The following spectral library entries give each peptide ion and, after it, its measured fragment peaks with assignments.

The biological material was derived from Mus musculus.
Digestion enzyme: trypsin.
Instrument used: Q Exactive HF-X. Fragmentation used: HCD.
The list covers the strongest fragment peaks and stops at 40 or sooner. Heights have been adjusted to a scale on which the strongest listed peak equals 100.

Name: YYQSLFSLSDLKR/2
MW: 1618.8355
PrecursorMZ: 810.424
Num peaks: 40
120.081 35 Imm-F
129.103 55
136.076 100 Imm-Y
147.113 20
175.119 51 y(1)
184.072 14
213.160 16
216.098 12 internal-QS
226.119 16
237.135 26
292.129 14 internal-YQ
299.139 60 a(2)
311.174 7
327.133 23 b(2)
416.298 16 y(3)
455.194 15 b(3)
524.209 11 b(4)-H2O
542.220 7 b(4)
586.333 13
618.360 17 y(5)
638.365 9 y(11)-H2O^2
638.855 18 y(11)-NH3^2
647.364 6 y(11)^2
698.435 7
731.447 14 y(6)
733.365 11
769.906 11
783.519 16
792.386 29
793.377 36
818.475 43 y(7)
919.482 7
965.541 73 y(8)
983.010 7
983.531 7
1078.636 21 y(9)
1111.527 7
1165.659 47 y(10)
1276.689 8 y(11)-NH3
1293.719 16 y(11)
Confidence: confident